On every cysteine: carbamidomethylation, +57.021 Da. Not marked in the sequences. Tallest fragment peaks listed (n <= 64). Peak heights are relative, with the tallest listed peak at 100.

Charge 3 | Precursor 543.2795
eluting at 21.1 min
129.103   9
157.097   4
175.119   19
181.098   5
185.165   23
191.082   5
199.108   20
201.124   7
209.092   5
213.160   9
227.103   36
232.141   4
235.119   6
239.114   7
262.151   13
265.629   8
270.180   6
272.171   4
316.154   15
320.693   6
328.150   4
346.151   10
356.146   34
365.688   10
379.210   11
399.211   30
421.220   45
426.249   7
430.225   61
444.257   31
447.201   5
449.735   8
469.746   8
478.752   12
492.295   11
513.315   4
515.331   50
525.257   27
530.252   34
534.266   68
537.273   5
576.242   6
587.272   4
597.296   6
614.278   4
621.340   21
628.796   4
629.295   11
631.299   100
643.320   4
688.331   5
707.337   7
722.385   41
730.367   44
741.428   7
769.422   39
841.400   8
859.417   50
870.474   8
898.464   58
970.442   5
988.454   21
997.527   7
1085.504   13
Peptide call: RISSVPEEVTMHSR [99%]
Modifications: none; Error: +1.2 ppm; Cleavages seen: 10 of 13; Order not shown by the fragments: R1-S4
Ions assigned: 175.119 = y1+ +R | 262.151 = y2+ +S | 399.211 = y3+ +H | 530.252 = y4+ +M | 265.629 = y4++ | 631.299 = y5+ +T | 316.154 = y5++ | 730.367 = y6+ +V | 365.688 = y6++ | 859.417 = y7+ +E | 988.454 = y8+ +E | 1085.504 = y9+ +P | 444.257 = b4+ | 320.693 = b6++ +VP | 769.422 = b7+ +E | 898.464 = b8+ +E | 449.735 = b8++ | 997.527 = b9+ +V | 614.278 = y5-NH3+ | 841.400 = y7-H2O+ | 970.442 = y8-H2O+ | 426.249 = b4-H2O+ | 741.428 = a7+ | 870.474 = a8+ | 537.273 = precursor-H2O+++ | 199.108 = int. PE-CO | 201.124 = int. IS | 209.092 = int. PE-H2O | 227.103 = int. PE | 356.146 = int. PEE

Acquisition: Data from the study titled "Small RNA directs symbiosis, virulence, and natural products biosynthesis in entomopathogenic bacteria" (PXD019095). Origin (species): Photorhabdus laumondii. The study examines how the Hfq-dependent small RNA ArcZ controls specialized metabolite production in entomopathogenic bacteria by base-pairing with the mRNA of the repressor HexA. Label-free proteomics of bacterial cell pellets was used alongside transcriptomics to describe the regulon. Digestion of the proteins employed trypsin. MS instrument: Q Exactive.